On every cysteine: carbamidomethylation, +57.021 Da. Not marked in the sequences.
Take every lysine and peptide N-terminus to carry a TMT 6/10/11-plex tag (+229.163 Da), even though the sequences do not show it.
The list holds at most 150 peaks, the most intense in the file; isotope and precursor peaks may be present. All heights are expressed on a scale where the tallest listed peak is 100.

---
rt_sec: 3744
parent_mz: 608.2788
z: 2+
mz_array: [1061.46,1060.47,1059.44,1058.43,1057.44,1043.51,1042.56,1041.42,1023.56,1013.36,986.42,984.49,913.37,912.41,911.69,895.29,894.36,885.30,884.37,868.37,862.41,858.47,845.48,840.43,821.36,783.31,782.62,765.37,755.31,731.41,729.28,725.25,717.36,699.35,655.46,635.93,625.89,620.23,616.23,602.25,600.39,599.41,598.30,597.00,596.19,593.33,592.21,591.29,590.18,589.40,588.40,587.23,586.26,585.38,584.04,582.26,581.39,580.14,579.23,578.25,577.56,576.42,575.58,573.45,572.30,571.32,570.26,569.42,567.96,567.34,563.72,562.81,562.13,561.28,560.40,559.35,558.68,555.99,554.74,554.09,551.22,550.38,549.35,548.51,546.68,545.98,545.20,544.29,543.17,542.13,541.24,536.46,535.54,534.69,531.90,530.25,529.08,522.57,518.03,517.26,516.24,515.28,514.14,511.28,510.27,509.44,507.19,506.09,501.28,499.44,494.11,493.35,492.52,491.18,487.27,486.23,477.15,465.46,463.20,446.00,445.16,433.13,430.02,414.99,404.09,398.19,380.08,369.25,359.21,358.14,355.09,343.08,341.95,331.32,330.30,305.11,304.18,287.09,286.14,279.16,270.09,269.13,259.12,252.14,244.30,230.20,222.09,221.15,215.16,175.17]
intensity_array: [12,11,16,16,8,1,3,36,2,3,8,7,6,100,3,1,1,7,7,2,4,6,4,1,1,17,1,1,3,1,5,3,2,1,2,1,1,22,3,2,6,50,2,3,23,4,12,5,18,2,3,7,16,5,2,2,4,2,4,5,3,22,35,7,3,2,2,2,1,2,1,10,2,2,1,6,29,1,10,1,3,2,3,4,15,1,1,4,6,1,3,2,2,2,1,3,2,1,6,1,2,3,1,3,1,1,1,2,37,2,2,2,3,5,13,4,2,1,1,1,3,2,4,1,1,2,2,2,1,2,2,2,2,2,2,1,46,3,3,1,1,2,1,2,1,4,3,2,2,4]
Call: TCEYEER
Chance of being right: 0.99
Calculated mass: 1214.5440 Da; Explained intensity: 38%; Bonds covered: 5 of 6; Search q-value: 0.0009; Neutral mass: 1214.543 Da; Order taken from the database: T1-C2
Ions assigned:
  175.17 y1
  286.14 y2-H2O
  304.18 y2
  433.13 y3
  491.18 b2
  578.25 y4-H2O
  592.21 a3
  596.19 y4
  597.00 y4 M+1
  599.41 parent-H2O++
  602.25 b3-H2O
  620.23 b3
  725.25 y5
  783.31 b4
  884.37 a5
  912.41 b5
  913.37 b5 M+1
  1041.42 b6
  1042.56 b6 M+1

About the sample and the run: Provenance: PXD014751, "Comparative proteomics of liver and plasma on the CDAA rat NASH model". Organism(s): Rattus norvegicus. The sample: strain: Han Wistar (RjHan:WI); time: 12 weeks on diet; diet: CDAA and CSAA animals mixed in one TMT plex. Digestion enzyme: trypsin. Instrument = Orbitrap Fusion Lumos; fragmentation = CID. Fragment tolerance: 0.5 m/z.